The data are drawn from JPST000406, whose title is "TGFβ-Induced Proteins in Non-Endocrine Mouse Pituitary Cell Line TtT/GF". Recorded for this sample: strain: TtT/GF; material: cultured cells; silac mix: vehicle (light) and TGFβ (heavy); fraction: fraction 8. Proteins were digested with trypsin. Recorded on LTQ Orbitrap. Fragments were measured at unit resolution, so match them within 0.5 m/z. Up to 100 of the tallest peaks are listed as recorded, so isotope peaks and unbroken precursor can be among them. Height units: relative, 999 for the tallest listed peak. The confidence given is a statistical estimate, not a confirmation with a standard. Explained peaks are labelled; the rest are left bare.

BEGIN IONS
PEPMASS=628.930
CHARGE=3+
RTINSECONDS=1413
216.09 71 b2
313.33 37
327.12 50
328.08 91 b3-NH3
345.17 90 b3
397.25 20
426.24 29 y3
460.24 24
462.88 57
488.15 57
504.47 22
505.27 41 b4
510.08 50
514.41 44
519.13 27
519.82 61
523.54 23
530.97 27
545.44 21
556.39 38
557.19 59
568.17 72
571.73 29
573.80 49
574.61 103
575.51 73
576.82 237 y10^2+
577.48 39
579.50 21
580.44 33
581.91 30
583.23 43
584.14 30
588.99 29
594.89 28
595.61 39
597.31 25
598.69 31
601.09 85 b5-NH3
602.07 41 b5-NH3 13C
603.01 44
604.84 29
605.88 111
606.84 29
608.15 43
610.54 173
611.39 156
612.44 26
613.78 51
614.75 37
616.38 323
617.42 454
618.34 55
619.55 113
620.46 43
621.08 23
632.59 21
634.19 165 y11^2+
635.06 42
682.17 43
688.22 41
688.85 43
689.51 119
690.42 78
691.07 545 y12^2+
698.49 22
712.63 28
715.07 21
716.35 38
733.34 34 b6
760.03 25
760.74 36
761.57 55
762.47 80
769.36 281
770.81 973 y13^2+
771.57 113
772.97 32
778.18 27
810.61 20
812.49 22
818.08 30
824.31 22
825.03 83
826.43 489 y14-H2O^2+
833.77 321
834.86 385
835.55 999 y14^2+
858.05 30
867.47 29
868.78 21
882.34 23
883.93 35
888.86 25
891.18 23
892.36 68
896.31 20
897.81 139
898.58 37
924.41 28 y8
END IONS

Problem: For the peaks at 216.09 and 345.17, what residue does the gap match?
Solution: Spacing 129.08 -> glutamate (E), residue mass 129.04.

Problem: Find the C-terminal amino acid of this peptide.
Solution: Lysine, symbol K.

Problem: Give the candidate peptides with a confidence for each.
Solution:
  TNEC[+57.0215]LDNNGGC[+57.0215]SHIC[+57.0215]K[+6.0201] - very high

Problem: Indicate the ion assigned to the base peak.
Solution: Assignment for m/z 835.55: y14^2+, i.e. the last 14 residues (ECLDNNGGCSHICK), charge 2+.

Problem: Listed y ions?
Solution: y3, y8, y10, y11, y12, y13 and y14.

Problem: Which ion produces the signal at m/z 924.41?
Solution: At m/z 924.41 the ion is y8, which denotes the last 8 residues (GGCSHICK), charge 1+.

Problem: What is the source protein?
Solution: Low-density lipoprotein receptor (Ldlr, P35951), residues 316 to 331.